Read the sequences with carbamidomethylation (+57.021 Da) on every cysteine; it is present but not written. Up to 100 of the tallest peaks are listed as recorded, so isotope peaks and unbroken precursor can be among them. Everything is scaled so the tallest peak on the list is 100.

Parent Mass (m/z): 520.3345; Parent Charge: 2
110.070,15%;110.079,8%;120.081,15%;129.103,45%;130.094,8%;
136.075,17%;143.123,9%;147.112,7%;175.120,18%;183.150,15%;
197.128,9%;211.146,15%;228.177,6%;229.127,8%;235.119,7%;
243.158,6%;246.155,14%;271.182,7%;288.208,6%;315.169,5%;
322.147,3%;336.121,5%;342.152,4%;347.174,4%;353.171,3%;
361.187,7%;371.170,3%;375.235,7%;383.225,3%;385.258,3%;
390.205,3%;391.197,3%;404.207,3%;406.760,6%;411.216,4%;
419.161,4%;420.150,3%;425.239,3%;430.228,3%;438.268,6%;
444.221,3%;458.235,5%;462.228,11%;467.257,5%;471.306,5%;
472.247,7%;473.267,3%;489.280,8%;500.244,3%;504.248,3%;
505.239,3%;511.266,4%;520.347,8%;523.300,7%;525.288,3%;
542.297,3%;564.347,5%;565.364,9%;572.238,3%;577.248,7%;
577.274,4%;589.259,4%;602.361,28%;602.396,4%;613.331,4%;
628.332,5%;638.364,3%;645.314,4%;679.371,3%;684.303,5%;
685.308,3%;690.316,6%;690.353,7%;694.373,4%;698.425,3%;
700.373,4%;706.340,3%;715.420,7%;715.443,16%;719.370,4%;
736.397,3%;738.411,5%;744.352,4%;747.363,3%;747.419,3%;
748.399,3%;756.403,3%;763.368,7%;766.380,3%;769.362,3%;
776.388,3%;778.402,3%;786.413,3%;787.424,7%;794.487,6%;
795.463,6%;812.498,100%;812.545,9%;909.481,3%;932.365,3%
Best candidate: VKPLLNSIR (secure, 99%)
Molecular formula: C47H86N14O12; Calculated monoisotopic mass: 1038.6550 Da; Mass error: -0.5 ppm; Matched intensity: 33%; Bond coverage: 7 of 8; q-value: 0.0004; Taxon: Mus musculus
Peaks accounted for: 175.120 y1; 211.146 b2-NH3; 271.182 y2-NH3; 288.208 y2; 315.169 LNS internal; 375.235 y3; 406.760 y7^2; 472.247 y4-NH3; 489.280 y4; 602.361 y5; 698.425 y6-NH3; 715.443 y6; 794.487 y7-H2O; 795.463 y7-NH3; 812.498 y7

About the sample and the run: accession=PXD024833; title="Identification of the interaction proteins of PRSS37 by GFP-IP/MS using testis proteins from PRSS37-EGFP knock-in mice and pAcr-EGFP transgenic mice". The sample derives from Mus musculus. The protease used was trypsin. MS/MS acquired on TripleTOF 5600.